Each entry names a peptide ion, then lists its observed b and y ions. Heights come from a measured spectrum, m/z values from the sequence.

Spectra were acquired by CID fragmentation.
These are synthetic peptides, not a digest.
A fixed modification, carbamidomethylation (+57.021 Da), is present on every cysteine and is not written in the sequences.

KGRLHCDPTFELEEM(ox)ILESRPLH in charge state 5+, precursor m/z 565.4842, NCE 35
156.077 <1> (y1); 186.124 <1> (b2); 198.127 <1> (b5^3); 203.787 <1> (y5^3); 228.158 <1> (b4^2);
251.471 <1> (b6^3); 269.161 <1> (y2); 284.496 <1> (y7^3); 296.688 <1> (b5^2); 305.177 <7> (y5^2);
322.164 <1> (b8^3); 322.191 <1> (y8^3); 342.225 <1> (b3); 366.214 <3> (y3); 369.698 <24> (y6^2);
371.202 <4> (y9^3); 376.703 <1> (b6^2); 404.870 <4> (b10^3); 426.240 <31> (y7^2); 434.216 <11> (b7^2);
455.309 <2> (b4); 457.231 <14> (y11^3); 482.743 <14> (b8^2); 482.782 <14> (y8^2); 522.315 <7> (y4);
533.267 <46> (b9^2); 556.300 <26> (y9^2); 571.607 <11> (b14^3); 586.963 <22> (y14^3); 592.368 <2> (b5);
606.801 <29> (b10^2); 609.347 <6> (y5); 620.619 <78> (b15^3); 620.645 <78> (y15^3); 620.821 <78> (y10^2);
658.313 <22> (b16^3); 671.322 <100> (b11^2); 685.343 <74> (y11^2); 691.338 <3> (y17^3); 696.008 <32> (b17^3);
727.864 <71> (b12^2); 738.389 <5> (y6); 741.885 <71> (y12^2); 744.682 <2> (y18^3); 752.398 <3> (b6);
768.033 <1> (b19^3); 790.368 <2> (y19^3); 792.385 <32> (b13^2); 806.406 <21> (y13^2); 828.063 <1> (y20^3);
851.473 <2> (y7); 852.418 <2> (b21^3); 856.907 <3> (b14^2); 867.425 <3> (b7); 879.940 <5> (y14^2);
880.097 <5> (y21^3); 899.104 <1> (y22^3); 930.424 <8> (b15^2); 930.464 <8> (y15^2); 964.478 <1> (b8);
964.557 <1> (y8); 986.966 <3> (b16^2); 1036.504 <1> (y17^2); 1043.508 <1> (b17^2); 1065.526 <1> (b9);
1111.593 <1> (y9); 1116.519 <1> (y18^2); 1151.546 <1> (b19^2); 1212.594 <1> (b10); 1229.596 <1> (b20^2);
1240.635 <1> (y10); 1341.637 <1> (b11)

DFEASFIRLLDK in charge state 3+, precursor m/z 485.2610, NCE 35
147.113 <1> (y1); 188.116 <1> (y3^2); 262.140 <1> (y2); 263.103 <9> (b2); 322.708 <1> (y5^2);
375.224 <2> (y3); 379.250 <2> (y6^2); 392.145 <4> (b3); 452.784 <5> (y7^2); 463.182 <5> (b4);
488.308 <1> (y4); 496.300 <12> (y8^2); 531.819 <51> (y9^2); 540.280 <1> (b9^2); 550.214 <1> (b5);
596.340 <100> (y10^2); 596.822 <100> (b10^2); 644.409 <1> (y5); 654.335 <1> (b11^2); 669.874 <6> (y11^2);
697.283 <1> (b6); 757.493 <1> (y6); 810.367 <1> (b7); 966.468 <1> (b8); 1079.552 <1> (b9);
1192.636 <1> (b10)

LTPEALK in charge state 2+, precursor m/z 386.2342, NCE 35
147.113 <1> (y1); 215.139 <47> (b2); 260.197 <1> (y2); 279.168 <13> (y5^2); 312.192 <1> (b3);
329.692 <1> (y6^2); 331.234 <1> (y3); 441.234 <1> (b4); 460.277 <1> (y4); 512.271 <1> (b5);
557.329 <100> (y5); 625.356 <1> (b6); 658.377 <1> (y6)

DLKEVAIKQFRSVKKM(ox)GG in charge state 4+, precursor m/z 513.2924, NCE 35
179.110 <1> (b3^2); 229.118 <17> (b2); 280.096 <7> (y3); 293.166 <3> (b5^2); 293.501 <3> (y8^3);
299.852 <10> (b8^3); 318.181 <5> (y6^2); 342.524 <4> (y9^3); 342.538 <4> (b9^3); 357.213 <21> (b3);
385.210 <27> (y10^3); 385.226 <27> (b7^2); 391.561 <14> (b10^3); 408.191 <15> (y4); 427.908 <32> (y11^3);
439.747 <35> (y8^2); 443.594 <25> (b11^3); 449.274 <21> (b8^2); 465.603 <40> (y12^3); 472.605 <19> (b12^3);
486.256 <74> (b4); 489.282 <44> (y13^3); 505.628 <29> (b13^3); 536.286 <16> (y5); 548.326 <6> (b14^3);
577.311 <80> (y10^2); 585.324 <32> (b5); 586.837 <93> (b10^2); 635.354 <25> (y6); 641.358 <100> (y11^2);
645.712 <13> (y17^3); 656.361 <38> (b6); 664.888 <23> (b11^2); 697.900 <31> (y12^2); 708.404 <15> (b12^2);
722.387 <7> (y7); 733.419 <21> (y13^2); 769.445 <16> (b7); 782.953 <15> (y14^2); 847.475 <34> (y15^2);
878.488 <5> (y8); 897.540 <4> (b8); 911.522 <4> (y16^2); 1025.556 <1> (y9); 1025.599 <1> (b9);
1153.615 <1> (y10)

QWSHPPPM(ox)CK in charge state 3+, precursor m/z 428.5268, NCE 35
147.113 <1> (y1); 227.593 <1> (y3^2); 270.122 <7> (b4^2); 276.119 <1> (y4^2); 307.143 <1> (y2);
315.145 <2> (b2); 318.648 <1> (b5^2); 324.646 <1> (y5^2); 367.174 <1> (b6^2); 373.172 <100> (y6^2);
402.177 <3> (b3); 441.702 <14> (y7^2); 454.179 <3> (y3); 485.218 <58> (y8^2); 489.219 <3> (b8^2);
539.236 <8> (b4); 551.232 <9> (y4); 578.257 <5> (y9^2); 636.289 <1> (b5); 648.284 <1> (y5);
733.342 <1> (b6); 745.337 <3> (y6); 882.396 <1> (y7); 969.428 <1> (y8)

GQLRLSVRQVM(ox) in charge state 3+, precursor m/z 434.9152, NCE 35
166.053 <9> (y1); 186.087 <9> (b2); 228.140 <1> (b4^2); 265.122 <3> (y2); 275.144 <5> (y4^2);
284.682 <2> (b5^2); 299.171 <1> (b3); 324.679 <2> (y5^2); 328.198 <5> (b6^2); 368.195 <4> (y6^2);
377.732 <4> (b7^2); 393.180 <1> (y3); 424.737 <1> (y7^2); 455.272 <5> (b4); 455.783 <5> (b8^2);
502.787 <13> (y8^2); 519.812 <11> (b9^2); 549.281 <12> (y4); 559.329 <100> (y9^2); 568.357 <2> (b5);
569.346 <54> (b10^2); 623.358 <1> (y10^2); 648.350 <5> (y5); 655.389 <2> (b6); 735.382 <2> (y6);
754.457 <1> (b7); 848.466 <1> (y7)

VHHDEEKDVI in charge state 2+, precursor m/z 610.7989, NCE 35
231.170 <1> (y2); 237.135 <16> (b2); 346.197 <1> (y3); 374.156 <4> (b6^2); 374.194 <4> (b3);
424.206 <1> (y7^2); 438.204 <5> (b7^2); 474.292 <2> (y4); 489.220 <4> (b4); 492.735 <10> (y8^2);
495.717 <17> (b8^2); 545.252 <100> (b9^2); 561.265 <11> (y9^2); 603.335 <2> (y5); 618.263 <3> (b5);
732.377 <3> (y6); 747.306 <5> (b6); 847.404 <6> (y7); 875.401 <6> (b7); 984.463 <37> (y8);
990.428 <4> (b8); 1089.496 <1> (b9); 1121.522 <1> (y9)

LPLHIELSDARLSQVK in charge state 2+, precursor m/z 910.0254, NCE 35
324.228 <1> (b3); 374.240 <3> (y3); 452.269 <1> (b8^2); 461.272 <23> (y4); 461.287 <23> (b4);
502.280 <1> (y9^2); 545.301 <1> (b10^2); 574.356 <27> (y5); 574.371 <27> (b5); 623.344 <2> (y11^2);
623.351 <2> (b11^2); 679.886 <4> (y12^2); 679.893 <4> (b12^2); 703.414 <26> (b6); 723.409 <4> (b13^2);
730.457 <13> (y6); 748.415 <74> (y13^2); 787.438 <42> (b14^2); 801.494 <100> (y7); 804.957 <31> (y14^2);
816.498 <20> (b7); 836.973 <84> (b15^2); 853.483 <39> (y15^2); 916.521 <7> (y8); 1003.553 <34> (y9);
1018.557 <56> (b9); 1089.594 <7> (b10); 1116.637 <33> (y10); 1245.680 <73> (y11); 1245.695 <73> (b11);
1358.764 <41> (y12); 1358.779 <41> (b12); 1445.811 <6> (b13); 1495.823 <10> (y13); 1573.870 <5> (b14);
1608.907 <6> (y14); 1672.938 <2> (b15); 1705.960 <1> (y15)

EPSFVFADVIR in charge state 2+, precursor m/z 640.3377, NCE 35
227.103 <1> (b2); 287.171 <1> (y5^2); 288.203 <7> (y2); 314.135 <1> (b3); 387.271 <7> (y3);
410.240 <1> (y7^2); 461.203 <2> (b4); 483.774 <2> (y8^2); 502.298 <19> (y4); 527.290 <6> (y9^2);
560.271 <3> (b5); 573.336 <36> (y5); 575.816 <2> (y10^2); 707.340 <1> (b6); 720.404 <100> (y6);
778.377 <1> (b7); 819.472 <32> (y7); 893.404 <1> (b8); 966.541 <2> (y8); 992.472 <1> (b9);
1053.573 <2> (y9); 1105.556 <1> (b10); 1150.625 <1> (y10)

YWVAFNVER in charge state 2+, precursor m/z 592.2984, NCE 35
175.119 <1> (y1); 259.140 <1> (y4^2); 304.162 <4> (y2); 350.150 <57> (b2); 403.230 <3> (y3);
417.727 <1> (y7^2); 449.218 <21> (b3); 510.767 <2> (y8^2); 517.273 <13> (y4); 520.255 <13> (b4);
664.341 <30> (y5); 667.324 <7> (b5); 735.378 <56> (y6); 781.367 <1> (b6); 834.447 <100> (y7);
880.435 <3> (b7); 1009.478 <2> (b8); 1020.526 <1> (y8)

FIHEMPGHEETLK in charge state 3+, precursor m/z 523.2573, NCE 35
147.113 <1> (y1); 181.126 <1> (y3^2); 260.197 <1> (y2); 261.160 <5> (b2); 264.134 <1> (b4^2);
310.169 <1> (y5^2); 329.655 <1> (b5^2); 361.245 <2> (y3); 378.698 <7> (y6^2); 398.219 <11> (b3);
406.692 <1> (b7^2); 407.209 <1> (y7^2); 455.735 <16> (y8^2); 475.221 <7> (b8^2); 490.287 <3> (y4);
527.261 <1> (b4); 539.742 <1> (b9^2); 585.777 <8> (y10^2); 604.264 <3> (b10^2); 619.330 <8> (y5);
654.306 <100> (y11^2); 654.788 <100> (b11^2); 658.302 <3> (b5); 710.848 <5> (y12^2); 711.330 <5> (b12^2);
755.354 <1> (b6); 756.389 <2> (y6); 812.376 <2> (b7); 813.410 <3> (y7); 910.463 <7> (y8);
949.435 <1> (b8); 1041.503 <3> (y9); 1078.477 <1> (b9); 1170.546 <1> (y10); 1207.520 <1> (b10);
1308.568 <1> (b11)

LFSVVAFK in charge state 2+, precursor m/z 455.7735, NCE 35
147.113 <1> (y1); 261.160 <33> (b2); 282.181 <1> (y5^2); 294.181 <2> (y2); 325.697 <1> (y6^2);
348.192 <3> (b3); 365.218 <3> (y3); 399.231 <1> (y7^2); 447.260 <97> (b4); 464.287 <5> (y4);
546.329 <1> (b5); 563.355 <5> (y5); 617.366 <1> (b6); 650.387 <100> (y6); 764.434 <1> (b7);
797.456 <6> (y7)

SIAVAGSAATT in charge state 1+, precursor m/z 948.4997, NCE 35
272.160 <1> (b3); 292.150 <1> (y3); 363.187 <1> (y4); 371.229 <1> (b4); 442.266 <4> (b5);
450.219 <1> (y5); 499.287 <2> (b6); 507.241 <9> (y6); 578.278 <18> (y7); 586.320 <8> (b7);
657.357 <31> (b8); 677.346 <11> (y8); 728.394 <65> (b9); 748.384 <15> (y9); 829.441 <100> (b10)